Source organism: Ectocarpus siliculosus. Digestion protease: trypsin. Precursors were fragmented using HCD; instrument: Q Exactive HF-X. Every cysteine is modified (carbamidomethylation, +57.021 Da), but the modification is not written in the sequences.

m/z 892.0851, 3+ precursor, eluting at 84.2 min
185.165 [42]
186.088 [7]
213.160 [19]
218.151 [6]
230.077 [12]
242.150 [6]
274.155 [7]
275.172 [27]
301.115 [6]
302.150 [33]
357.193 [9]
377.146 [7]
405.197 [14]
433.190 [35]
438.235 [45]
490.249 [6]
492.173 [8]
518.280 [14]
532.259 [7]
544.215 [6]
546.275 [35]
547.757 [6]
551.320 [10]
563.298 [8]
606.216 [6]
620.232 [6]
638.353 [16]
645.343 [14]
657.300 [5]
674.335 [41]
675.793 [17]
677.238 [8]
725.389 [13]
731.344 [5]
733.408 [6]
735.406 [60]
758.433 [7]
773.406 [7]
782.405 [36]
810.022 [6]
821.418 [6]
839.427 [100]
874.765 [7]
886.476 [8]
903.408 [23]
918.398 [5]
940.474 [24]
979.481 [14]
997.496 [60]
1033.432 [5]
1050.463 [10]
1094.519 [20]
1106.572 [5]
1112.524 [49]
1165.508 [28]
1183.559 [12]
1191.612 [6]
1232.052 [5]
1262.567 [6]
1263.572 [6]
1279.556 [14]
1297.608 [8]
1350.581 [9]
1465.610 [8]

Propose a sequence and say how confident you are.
{"VIPGFMLQGGDFDNADGTGGSSIYGAK": 0.99}

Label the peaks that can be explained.
185.165 a2; 186.088 QG internal; 213.160 b2; 218.151 y2; 230.077 DN internal; 242.150 LQ internal; 275.172 y3; 301.115 DNA internal; 302.150 PGF internal; 377.146 FDN internal; 433.190 PGFM internal; 438.235 y4; 490.249 y11-H2O++; 492.173 DFDN internal; 546.275 PGFML internal; 547.757 y12-H2O++; 551.320 y5; 638.353 y6; 645.343 b6; 674.335 PGFMLQ internal; 725.389 y7; 758.433 b7; 782.405 y8; 821.418 y9-H2O; 839.427 y9; 940.474 y10; 979.481 y11-H2O; 997.496 y11; 1094.519 y12-H2O; 1112.524 y12; 1183.559 y13; 1297.608 y14

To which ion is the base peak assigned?
m/z: 839.427 | Ion: y9 | Description: the last 9 residues (GGSSIYGAK), charge 1+